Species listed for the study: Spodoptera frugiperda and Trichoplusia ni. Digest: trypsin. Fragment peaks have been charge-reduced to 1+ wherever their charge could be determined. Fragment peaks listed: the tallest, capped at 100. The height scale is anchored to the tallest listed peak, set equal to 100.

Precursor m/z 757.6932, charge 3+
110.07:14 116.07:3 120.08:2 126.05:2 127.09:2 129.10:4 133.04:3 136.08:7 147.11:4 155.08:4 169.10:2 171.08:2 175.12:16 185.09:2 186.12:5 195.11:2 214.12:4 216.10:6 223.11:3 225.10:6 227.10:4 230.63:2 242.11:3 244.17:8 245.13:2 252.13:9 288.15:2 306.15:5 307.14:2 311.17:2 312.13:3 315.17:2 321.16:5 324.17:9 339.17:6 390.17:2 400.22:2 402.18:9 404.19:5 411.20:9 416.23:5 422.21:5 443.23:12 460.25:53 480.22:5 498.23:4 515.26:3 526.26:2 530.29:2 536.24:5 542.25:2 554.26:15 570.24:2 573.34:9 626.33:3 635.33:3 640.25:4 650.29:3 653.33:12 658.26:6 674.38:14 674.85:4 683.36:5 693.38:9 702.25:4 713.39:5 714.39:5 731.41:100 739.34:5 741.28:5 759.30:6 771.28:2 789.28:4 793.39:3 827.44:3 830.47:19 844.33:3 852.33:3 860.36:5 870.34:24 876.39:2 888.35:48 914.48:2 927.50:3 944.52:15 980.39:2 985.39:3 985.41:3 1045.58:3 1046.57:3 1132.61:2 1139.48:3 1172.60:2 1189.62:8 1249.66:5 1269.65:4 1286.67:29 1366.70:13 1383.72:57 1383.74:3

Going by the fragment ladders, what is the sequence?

From precursor m/z 757.6932 and charge 3+, the neutral mass comes to 2270.058 Da.

y ions read from the C-terminal end; the starting point is water plus a proton (19.018):
y1 175.12: +156.10 = R
y 460.25: +285.13 = tentatively E + R, or V + W, order unknown
y 573.34: +113.09 = L/I
y 674.38: +101.04 = T
y 731.41: +57.03 = G
y 830.47: +99.06 = V
y 944.52: +114.05 = N
y 1189.62: +245.10 = tentatively M + N, order unknown
y 1286.67: +97.05 = P
y 1383.72: +97.05 = P
Gap from the last y ion to MH+: 887.35 = a gap, left open

b ladder, starting at 1.007 for a proton, read from the N-terminus:
b 324.17: +323.16 = a gap, left open
b 411.20: +87.03 = S
b 498.23: +87.03 = S
b 658.26: +160.03 = C(+57.02)
b 759.30: +101.04 = T
b 888.35: +129.05 = E
b 985.41: +97.06 = P
b 1139.48: +154.07 = tentatively G + P, order unknown

Across the two ladders, b 1139.48 to the complement of y 1189.62: 57.03 = G
Across the two ladders, b 1139.48 to the complement of y 944.52: 188.07 = tentatively G + M, or S + T, order unknown

From these steps alone: [323.16]SSC[Carbamidomethyl]TEPPG[188.07]NVGTL[285.13]R. Each L may be isoleucine.

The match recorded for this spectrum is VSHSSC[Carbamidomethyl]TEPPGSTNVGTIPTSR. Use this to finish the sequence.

VSH accounts for the 323.16 gap (calc. 323.159).
ST accounts for the 188.07 gap (calc. 188.080).
PTS accounts for the 285.13 gap (calc. 285.132).
Peptide mass: 2270.060 Da (calculated).

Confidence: very strong
Peak identities:
- imm(H), 110.07
- internal PG-CO, 127.09
- imm(C(cam)), 133.04
- internal PG, 155.08
- b2-H2O+, 169.10
- y1+, 175.12
- internal NV-CO, 186.12
- internal PP, 195.11
- internal NV, 214.12
- internal TN, 216.10
- internal SH, 225.10
- internal EP, 227.10
- y4++, 230.63
- internal PGS, 242.11
- y2-NH3+, 245.13
- internal PPG, 252.13
- b3-H2O+, 306.15
- internal SHS, 312.13
- internal TNV, 315.17
- b3+, 324.17
- internal PPGS, 339.17
- b4+, 411.20
- y4-NH3+, 443.23
- y4+, 460.25
- b5-H2O+, 480.22
- b5+, 498.23
- internal PPGSTN, 554.26
- b11++, 570.24
- y5+, 573.34
- y13-NH3++, 635.33
- b6-H2O+, 640.25
- b6+, 658.26
- y6+, 674.38
- y14-H2O++, 683.36
- y7-H2O+, 713.39
- y7+, 731.41
- b7+, 759.30
- y8+, 830.47
- a8+, 860.36
- b8-H2O+, 870.34
- b8+, 888.35
- y9-NH3+, 927.50
- y9+, 944.52
- b9+, 985.41
- b11+, 1139.48
- y12-NH3+, 1172.60
- y12+, 1189.62
- y13-NH3+, 1269.65
- y13+, 1286.67
- y14-NH3+, 1366.70
- y14+, 1383.72